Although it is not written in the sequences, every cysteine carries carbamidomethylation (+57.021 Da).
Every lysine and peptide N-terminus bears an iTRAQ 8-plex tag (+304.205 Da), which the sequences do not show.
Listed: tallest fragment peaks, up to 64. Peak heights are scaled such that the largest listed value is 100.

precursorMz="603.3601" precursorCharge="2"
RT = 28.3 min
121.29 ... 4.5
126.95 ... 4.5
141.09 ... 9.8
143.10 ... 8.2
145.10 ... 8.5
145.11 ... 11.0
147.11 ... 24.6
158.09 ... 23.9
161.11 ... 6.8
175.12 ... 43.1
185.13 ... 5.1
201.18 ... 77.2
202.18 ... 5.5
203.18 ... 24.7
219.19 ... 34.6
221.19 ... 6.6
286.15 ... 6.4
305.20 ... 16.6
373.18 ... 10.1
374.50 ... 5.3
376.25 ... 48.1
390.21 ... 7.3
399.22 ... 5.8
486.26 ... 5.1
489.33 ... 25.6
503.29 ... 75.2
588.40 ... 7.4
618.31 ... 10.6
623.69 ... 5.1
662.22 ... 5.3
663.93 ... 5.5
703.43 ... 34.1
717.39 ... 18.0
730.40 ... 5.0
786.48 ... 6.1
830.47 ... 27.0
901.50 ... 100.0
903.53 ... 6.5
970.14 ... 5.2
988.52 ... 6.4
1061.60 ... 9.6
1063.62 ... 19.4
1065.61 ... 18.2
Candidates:
1. ALVDISGAR	0.99
PTMs: only the fixed ones; Theoretical neutral mass: 1204.7082 Da; Mass error: -2.1 ppm; Explained intensity: 44%; Cleavages seen: 7 of 8; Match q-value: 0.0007; Protein match: RNA helicase (PCOR1329_LOCUS36032, A0ABN9T6G5); Location: 577-585; Stretches of unproven order: G7-A8
Peak identities: 503.29: y_5; 376.25: b_1; 175.12: y_1; 703.43: b_4; 830.47: y_8; 489.33: b_2; 158.09: y_1-NH3; 717.39: y_7; 618.31: y_6; 373.18: y_4-NH3; 588.40: b_3; 390.21: y_4; 903.53: b_6; 286.15: y_3-NH3; 486.26: y_5-NH3

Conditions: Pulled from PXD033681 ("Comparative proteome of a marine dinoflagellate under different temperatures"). Taxon: Prorocentrum donghaiense. Sample conditions: material: cells; medium: K medium in filtered seawater (30 psu); itraq mix: 19, 22, 25 and 28 °C, two biological replicates each. The proteins were cleaved with trypsin. Instrument: Q Exactive (fragmentation by HCD).